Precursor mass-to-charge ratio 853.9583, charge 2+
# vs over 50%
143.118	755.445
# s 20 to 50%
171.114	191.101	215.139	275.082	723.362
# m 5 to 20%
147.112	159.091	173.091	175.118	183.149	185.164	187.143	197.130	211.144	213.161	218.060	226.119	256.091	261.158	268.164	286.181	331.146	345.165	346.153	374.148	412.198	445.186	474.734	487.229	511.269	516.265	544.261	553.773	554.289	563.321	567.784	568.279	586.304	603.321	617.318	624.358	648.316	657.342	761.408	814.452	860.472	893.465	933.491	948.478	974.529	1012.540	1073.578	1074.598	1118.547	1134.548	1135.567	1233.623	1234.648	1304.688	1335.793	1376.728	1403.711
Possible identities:
- AVC[+57.0215]GGVLVHPQWVLTA 99%
Modified residues: carbamidomethylation on C3 | Molecular formula: C78H123N21O20S | Monoisotopic mass: 1705.8974 Da | Precursor error: +2.7 ppm | Explained intensity: 36% | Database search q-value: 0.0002 | Measured neutral mass: 1705.902 Da | Specificity: one end was not made by the enzyme | Order not fixed by the main ion series: A1-V2, V8-H9, P10-V13, T15-A16
Fragment assignments: [(143.118, "a2"), (191.101, "y2"), (171.114, "b2"), (275.082, "internal C[+57.0215]GG"), (893.465, "b9"), (511.269, "internal PQWV"), (159.091, "imm. W"), (374.148, "internal VC[+57.0215]GG"), (331.146, "b3"), (412.198, "internal PQW"), (286.181, "y3-H2O"), (445.186, "b5"), (173.091, "y2-H2O"), (1403.711, "b13"), (657.342, "b7"), (814.452, "y7"), (516.265, "a6"), (624.358, "internal PQWVL"), (933.491, "y8-H2O"), (544.261, "b6")]

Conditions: This one is from Homo sapiens. The study compares the proteome of whole ejaculate with the proteomes of seminal plasma and spermatozoa separated from the same ejaculate. The aim is to judge whether ejaculate can serve as a simple specimen for protein markers of male fertility. Semen came from three healthy normozoospermic fertile donors; each fraction was measured by label-free shotgun proteomics with technical replicate injections. Experimental condition: material: whole ejaculate; clinical group: healthy normozoospermic fertile. Digestion protease: trypsin. Note that the instrument was Q Exactive HF.